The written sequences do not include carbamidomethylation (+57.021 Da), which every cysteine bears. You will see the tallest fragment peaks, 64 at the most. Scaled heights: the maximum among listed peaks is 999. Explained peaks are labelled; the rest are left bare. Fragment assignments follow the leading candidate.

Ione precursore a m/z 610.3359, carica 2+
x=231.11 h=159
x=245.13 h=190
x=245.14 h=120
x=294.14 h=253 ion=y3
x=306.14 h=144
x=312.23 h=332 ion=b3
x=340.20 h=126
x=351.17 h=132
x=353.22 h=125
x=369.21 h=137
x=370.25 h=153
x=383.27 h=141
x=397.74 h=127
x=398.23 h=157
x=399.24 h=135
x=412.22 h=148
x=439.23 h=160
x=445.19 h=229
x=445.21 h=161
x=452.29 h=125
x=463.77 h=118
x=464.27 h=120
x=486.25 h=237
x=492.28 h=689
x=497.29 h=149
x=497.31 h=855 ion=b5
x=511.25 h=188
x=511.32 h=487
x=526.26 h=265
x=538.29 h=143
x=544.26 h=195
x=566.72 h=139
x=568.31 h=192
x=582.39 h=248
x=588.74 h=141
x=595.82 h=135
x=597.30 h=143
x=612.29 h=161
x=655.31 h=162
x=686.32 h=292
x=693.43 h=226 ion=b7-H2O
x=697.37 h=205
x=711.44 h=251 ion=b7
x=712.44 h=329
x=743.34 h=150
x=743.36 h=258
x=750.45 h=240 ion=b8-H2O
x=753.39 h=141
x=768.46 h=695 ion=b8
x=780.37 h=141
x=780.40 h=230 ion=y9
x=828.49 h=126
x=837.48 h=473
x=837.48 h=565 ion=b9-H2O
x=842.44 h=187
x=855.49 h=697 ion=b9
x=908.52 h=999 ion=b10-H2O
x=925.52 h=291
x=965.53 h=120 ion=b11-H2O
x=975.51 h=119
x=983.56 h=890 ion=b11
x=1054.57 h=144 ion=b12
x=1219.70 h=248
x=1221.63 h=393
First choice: LVVQGITGSAGAF
Estimated confidence: 99%
Modifications: none; Formula: C55H90N14O17; Calculated mass: 1218.6608 Da; Matched intensity: 40%; Bond coverage: 9 of 12; From protein: Succinate--CoA ligase [ADP-forming] subunit alpha (sucD, B2UMH4); Protein positions: 11-23; Protein's organism: Akkermansia muciniphila; Measured neutral mass: 1218.657 Da; Cleavage: one end was not made by the enzyme

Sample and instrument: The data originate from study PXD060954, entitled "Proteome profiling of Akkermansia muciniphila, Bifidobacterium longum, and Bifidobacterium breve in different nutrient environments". The sample analysed here came from Akkermansia muciniphila ATCC BAA-835. Sample details: strain: ATCC BAA-835; treatment: monoculture; medium: BHI base medium; material: cell pellet; time: 24 h. Protease: trypsin. Instrument = timsTOF Pro.